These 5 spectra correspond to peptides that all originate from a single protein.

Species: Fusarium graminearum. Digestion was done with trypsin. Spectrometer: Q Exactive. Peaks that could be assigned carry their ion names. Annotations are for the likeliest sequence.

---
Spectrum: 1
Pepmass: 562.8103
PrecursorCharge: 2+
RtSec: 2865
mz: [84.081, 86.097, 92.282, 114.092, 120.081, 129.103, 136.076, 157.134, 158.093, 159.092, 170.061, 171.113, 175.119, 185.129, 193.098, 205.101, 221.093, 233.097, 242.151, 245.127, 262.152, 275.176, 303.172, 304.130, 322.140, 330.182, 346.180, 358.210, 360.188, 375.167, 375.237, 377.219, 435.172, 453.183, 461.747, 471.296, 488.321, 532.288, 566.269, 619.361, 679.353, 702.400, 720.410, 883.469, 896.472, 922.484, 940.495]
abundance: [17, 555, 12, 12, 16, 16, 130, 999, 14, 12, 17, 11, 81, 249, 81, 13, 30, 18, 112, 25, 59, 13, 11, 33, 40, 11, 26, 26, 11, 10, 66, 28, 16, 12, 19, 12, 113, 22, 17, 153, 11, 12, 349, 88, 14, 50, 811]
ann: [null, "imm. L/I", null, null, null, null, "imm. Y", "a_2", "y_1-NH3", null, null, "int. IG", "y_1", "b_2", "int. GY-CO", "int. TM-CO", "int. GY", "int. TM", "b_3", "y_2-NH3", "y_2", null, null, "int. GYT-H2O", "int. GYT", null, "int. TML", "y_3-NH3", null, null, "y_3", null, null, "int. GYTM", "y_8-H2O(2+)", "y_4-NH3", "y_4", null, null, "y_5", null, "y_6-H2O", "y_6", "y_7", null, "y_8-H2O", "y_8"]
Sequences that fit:
* AIGYTMLLSR, 0.99

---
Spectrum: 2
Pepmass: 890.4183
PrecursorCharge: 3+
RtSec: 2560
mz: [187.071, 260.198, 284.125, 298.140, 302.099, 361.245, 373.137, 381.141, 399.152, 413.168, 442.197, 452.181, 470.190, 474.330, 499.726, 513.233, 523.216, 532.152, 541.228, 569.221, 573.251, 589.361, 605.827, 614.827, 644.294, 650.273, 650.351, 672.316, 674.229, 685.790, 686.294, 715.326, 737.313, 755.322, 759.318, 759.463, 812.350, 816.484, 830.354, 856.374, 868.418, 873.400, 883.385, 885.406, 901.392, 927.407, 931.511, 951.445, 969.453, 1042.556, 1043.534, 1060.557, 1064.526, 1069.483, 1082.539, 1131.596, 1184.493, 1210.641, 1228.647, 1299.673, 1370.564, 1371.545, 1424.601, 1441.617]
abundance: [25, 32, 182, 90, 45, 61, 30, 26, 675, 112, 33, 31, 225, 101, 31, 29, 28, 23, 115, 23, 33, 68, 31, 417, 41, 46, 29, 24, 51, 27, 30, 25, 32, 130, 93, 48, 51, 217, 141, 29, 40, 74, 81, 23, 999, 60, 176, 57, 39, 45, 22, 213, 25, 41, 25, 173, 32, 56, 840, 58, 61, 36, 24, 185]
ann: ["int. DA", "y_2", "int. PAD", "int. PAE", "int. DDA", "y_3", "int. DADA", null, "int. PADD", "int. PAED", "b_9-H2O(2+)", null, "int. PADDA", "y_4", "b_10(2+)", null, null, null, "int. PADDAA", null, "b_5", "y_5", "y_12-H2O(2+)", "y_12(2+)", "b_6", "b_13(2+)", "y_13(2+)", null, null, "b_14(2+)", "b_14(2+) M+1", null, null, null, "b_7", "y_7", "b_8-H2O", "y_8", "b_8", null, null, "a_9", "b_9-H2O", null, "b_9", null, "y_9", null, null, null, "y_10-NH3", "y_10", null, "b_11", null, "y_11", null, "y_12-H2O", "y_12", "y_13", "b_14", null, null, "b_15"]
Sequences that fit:
* KVDDDADAAPADDAAPAEDGGLDLTLK, 0.99

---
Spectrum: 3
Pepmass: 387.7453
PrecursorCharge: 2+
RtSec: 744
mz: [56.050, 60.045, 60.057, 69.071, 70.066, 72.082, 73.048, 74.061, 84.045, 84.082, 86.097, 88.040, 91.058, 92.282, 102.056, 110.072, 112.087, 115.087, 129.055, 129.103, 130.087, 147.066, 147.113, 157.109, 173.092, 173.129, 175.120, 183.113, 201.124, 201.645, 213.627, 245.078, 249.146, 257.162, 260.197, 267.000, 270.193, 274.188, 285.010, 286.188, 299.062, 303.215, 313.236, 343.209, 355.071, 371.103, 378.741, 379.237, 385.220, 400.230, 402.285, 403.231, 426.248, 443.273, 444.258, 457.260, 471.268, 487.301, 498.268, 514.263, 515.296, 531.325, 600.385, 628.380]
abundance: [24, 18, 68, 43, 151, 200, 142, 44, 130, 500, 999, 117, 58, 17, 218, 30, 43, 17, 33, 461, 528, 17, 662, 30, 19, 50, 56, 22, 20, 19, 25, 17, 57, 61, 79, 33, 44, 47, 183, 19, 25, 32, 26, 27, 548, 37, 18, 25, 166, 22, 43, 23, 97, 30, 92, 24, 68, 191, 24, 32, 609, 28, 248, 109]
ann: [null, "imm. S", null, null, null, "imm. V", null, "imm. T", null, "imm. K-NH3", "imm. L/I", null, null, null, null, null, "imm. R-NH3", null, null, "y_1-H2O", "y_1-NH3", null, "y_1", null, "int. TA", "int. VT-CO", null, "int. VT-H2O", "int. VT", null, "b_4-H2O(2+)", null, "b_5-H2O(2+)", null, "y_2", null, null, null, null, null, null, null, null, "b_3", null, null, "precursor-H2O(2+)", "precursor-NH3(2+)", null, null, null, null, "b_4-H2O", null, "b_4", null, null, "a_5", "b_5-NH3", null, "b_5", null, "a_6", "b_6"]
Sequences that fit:
* RSVTAIK, 0.98
Likely interfering peptide: RLDEDEVRK (3+), giving 270.193 [b_2] | 303.215 [y_2] | 385.220 [b_3] | 402.285 [y_3] | 514.263 [b_4] | 531.325 [y_4]

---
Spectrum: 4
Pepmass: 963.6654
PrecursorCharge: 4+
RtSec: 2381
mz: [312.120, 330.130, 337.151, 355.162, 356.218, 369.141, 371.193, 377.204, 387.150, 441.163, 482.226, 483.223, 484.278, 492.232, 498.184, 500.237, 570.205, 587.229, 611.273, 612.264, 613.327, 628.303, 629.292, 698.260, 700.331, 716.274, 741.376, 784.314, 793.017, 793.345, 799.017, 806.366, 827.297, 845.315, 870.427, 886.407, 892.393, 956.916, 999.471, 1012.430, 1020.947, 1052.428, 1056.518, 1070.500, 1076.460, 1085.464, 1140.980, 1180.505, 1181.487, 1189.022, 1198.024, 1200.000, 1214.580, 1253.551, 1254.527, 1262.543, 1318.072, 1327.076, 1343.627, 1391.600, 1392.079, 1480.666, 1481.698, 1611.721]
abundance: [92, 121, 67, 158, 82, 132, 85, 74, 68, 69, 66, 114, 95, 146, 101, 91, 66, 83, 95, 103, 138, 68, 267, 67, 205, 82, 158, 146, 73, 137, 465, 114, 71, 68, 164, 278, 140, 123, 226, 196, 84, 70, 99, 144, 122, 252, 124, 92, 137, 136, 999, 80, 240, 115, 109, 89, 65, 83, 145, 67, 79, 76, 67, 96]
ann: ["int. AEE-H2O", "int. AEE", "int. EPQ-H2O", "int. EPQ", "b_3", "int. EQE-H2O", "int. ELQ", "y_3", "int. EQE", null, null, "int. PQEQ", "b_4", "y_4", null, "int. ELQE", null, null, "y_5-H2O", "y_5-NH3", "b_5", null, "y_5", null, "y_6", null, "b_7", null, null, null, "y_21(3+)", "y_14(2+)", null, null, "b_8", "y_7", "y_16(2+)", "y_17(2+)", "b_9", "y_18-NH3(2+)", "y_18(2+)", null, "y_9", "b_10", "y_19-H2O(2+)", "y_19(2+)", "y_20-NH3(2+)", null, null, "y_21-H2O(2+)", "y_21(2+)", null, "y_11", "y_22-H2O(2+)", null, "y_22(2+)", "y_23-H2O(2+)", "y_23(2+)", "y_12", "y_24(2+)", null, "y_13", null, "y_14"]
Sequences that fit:
* LELQEGAEEAEEEPQEQEGDMHEGTGIWAHDETK, 0.99

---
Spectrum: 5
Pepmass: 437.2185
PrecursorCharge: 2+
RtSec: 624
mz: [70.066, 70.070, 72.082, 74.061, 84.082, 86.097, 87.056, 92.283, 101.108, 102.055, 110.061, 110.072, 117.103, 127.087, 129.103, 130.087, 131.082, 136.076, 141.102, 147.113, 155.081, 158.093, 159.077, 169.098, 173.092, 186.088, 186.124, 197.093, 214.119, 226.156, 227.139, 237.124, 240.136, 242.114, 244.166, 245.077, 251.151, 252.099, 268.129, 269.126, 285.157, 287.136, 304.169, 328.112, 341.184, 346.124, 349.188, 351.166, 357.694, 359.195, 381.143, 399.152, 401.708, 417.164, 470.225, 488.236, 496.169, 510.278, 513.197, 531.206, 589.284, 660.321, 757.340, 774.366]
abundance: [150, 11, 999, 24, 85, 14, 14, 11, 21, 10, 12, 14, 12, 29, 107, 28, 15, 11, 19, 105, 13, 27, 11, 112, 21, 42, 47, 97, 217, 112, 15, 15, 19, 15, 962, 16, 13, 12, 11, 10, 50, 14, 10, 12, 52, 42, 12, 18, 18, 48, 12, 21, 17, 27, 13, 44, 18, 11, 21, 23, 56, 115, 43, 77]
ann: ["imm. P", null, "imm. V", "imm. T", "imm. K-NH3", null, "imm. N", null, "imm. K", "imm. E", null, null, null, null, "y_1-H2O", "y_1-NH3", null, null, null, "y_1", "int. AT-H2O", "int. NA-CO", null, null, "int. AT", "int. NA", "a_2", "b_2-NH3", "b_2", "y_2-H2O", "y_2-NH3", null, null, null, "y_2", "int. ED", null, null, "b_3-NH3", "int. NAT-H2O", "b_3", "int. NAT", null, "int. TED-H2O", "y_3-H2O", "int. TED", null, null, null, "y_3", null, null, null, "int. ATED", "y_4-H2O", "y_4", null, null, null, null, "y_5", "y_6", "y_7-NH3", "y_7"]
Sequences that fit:
* VNATEDPK, 0.99

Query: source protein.
Translation initiation factor IF2/IF5 domain-containing protein (FUG_LOCUS179050, A0A2H3GNT0, Gibberella zeae).

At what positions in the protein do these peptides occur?
VNATEDPK (33-40), KVDDDADAAPADDAAPAEDGGLDLTLK (93-119), LELQEGAEEAEEEPQEQEGDMHEGTGIWAHDETK (140-173), AIGYTMLLSR (174-183), RSVTAIK (311-317).

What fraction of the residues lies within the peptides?
They account for 86 of the protein's 332 residues (26%).